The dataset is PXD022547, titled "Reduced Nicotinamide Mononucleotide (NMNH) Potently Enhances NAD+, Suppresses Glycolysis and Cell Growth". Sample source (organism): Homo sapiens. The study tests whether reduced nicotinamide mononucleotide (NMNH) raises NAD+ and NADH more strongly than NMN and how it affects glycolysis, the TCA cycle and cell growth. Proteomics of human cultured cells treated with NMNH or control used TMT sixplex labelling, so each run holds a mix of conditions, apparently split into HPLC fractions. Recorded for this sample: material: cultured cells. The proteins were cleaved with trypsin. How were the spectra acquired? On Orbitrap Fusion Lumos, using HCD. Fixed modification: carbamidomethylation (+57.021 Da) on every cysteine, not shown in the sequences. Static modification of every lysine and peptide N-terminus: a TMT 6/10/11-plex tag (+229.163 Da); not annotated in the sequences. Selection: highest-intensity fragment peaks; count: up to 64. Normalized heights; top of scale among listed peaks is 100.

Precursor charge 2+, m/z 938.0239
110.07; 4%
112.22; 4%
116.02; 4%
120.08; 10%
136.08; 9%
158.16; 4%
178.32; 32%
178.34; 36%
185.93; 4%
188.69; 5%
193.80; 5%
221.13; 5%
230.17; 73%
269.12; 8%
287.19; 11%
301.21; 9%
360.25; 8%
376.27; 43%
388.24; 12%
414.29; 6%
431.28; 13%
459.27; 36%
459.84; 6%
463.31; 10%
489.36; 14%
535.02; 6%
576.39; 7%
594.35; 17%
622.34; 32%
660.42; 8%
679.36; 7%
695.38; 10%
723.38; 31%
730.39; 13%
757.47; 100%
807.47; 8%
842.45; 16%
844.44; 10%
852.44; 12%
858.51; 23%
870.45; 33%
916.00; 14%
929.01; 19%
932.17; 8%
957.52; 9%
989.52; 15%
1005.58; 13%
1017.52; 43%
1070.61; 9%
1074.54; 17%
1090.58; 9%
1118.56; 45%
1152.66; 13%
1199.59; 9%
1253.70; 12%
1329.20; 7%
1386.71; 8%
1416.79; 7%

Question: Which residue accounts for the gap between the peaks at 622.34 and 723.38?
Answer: The two peaks differ by 101.04; this matches threonine (T), residue mass 101.05.

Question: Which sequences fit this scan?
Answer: GTAYTFFTPGNLK, probability 99%

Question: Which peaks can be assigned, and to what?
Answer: 376.27 = y(1), 489.36 = y(2), 660.42 = y(4), 757.47 = y(5), 858.51 = y(6), 1005.58 = y(7), 1152.66 = y(8), 1253.70 = y(9), 287.19 = b(1), 388.24 = b(2), 459.27 = b(3), 622.34 = b(4), 723.38 = b(5), 870.45 = b(6), 1017.52 = b(7), 1118.56 = b(8), 852.44 = b(6)-18, 360.25 = a(2), 431.28 = a(3), 989.52 = a(7), 1090.58 = a(8), 929.01 = prec-18^2, 269.12 = internal-PGN, 120.08 = F immonium, 136.08 = Y immonium, 230.17 = cleaved tag

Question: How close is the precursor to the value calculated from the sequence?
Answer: Taking 938.0245 as the calculated m/z, the error equals -0.6 ppm.

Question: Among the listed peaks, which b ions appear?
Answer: b1, b2, b3, b4, b5, b6, b7 and b8.

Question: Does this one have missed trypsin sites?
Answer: Missed cleavages: none.